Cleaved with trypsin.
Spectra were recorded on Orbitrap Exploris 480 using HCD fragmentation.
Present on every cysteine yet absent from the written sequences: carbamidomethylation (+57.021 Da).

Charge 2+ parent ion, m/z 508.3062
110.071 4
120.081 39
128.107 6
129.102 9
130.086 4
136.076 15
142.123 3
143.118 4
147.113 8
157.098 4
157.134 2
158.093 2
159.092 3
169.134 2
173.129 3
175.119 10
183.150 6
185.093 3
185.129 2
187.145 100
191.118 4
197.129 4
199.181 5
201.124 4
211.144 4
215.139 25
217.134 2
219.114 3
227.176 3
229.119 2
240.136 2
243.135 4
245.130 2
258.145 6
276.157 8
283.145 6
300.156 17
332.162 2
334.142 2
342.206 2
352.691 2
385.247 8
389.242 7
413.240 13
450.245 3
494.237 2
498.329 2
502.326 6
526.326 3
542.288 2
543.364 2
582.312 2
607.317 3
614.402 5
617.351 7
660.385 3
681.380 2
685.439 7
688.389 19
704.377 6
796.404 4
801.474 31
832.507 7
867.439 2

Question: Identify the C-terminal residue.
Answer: Lysine, K.

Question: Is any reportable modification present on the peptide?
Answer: None.

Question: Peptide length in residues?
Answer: It contains 9 residues.

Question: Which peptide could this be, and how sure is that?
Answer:
1) TLLADLIEK: 99%

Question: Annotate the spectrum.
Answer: 129.102 is y1-H2O, 130.086 is y1-NH3, 147.113 is y1, 157.134 is int. LA-CO, 185.129 is int. LA, 187.145 is a2, 197.129 is b2-H2O, 199.181 is int. LL-CO, 201.124 is int. DL-CO, 215.139 is b2, 227.176 is int. LL, 229.119 is int. DL, 243.135 is int. IE, 258.145 is y2-H2O, 276.157 is y2, 300.156 is int. LAD, 342.206 is int. DLI, 389.242 is y3, 413.240 is int. LLAD, 502.326 is y4, 617.351 is y5, 688.389 is y6, 801.474 is y7

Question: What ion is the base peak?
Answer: The peak at m/z 187.145 comes from a2, that is, the first 2 residues (TL), charge 1+, minus CO.

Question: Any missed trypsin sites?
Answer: None were missed.

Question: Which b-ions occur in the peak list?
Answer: b2.

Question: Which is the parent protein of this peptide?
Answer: Sema domain-containing protein (A0A8R1WK73), residues 1405 to 1413.